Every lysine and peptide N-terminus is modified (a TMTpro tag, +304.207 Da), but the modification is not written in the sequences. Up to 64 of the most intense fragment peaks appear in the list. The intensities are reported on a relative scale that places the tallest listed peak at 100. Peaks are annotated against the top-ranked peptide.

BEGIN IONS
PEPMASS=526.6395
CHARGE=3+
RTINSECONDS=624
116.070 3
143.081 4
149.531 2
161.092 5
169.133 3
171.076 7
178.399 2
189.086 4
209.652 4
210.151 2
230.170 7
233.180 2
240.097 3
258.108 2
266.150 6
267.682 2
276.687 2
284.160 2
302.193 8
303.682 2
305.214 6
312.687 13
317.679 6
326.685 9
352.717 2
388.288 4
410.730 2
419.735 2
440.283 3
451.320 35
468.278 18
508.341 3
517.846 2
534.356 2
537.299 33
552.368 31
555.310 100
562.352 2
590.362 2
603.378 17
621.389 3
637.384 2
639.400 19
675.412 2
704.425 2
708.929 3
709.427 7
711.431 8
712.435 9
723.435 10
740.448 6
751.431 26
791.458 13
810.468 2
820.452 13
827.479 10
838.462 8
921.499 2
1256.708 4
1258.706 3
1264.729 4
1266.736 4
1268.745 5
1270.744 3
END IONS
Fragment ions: internal ST-CO (161.092); internal ST-H2O (171.076); internal ST (189.086); internal SPV-H2O (266.150); y2-H2O++ (267.682); y2++ (276.687); internal SPV (284.160); cleaved tag (305.214); a1 (440.283); y1 (451.320); b1 (468.278); y2-H2O (534.356); b2-H2O (537.299); y2 (552.368); b2 (555.310); y3-H2O (621.389); y3 (639.400); a4 (723.435); y4 (740.448); b4 (751.431); a5 (810.468); b5-H2O (820.452); y5 (827.479); b5 (838.462); b6-H2O (921.499)
Shortlist:
- YSPVSTSTK, 99%
Theoretical neutral mass: 1576.8958 Da
Mass error: +0.6 ppm
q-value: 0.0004
Protein: Large ribosomal subunit protein mL59 (MRPL25, P23369)
Protein positions: 27-35
Protein's organism: Saccharomyces cerevisiae
Neutral mass: 1576.897 Da
Order not fixed by the main ion series: P3-V4

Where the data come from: Source species: Saccharomyces cerevisiae. Cells harvested by centrifugation, rinsed with 20% TCA, digested, TMT-labelled and multiplexed; proteome and phosphopeptide-enriched fractions analysed on Orbitrap Fusion Lumos and Orbitrap Eclipse. Sample details: strain: W303; material: cells; genotype: wild type; medium: YEPD (yeast extract, peptone, glucose); method: TMT isobaric labelling. Peptides were produced with trypsin as the protease. Which fragmentation method? HCD.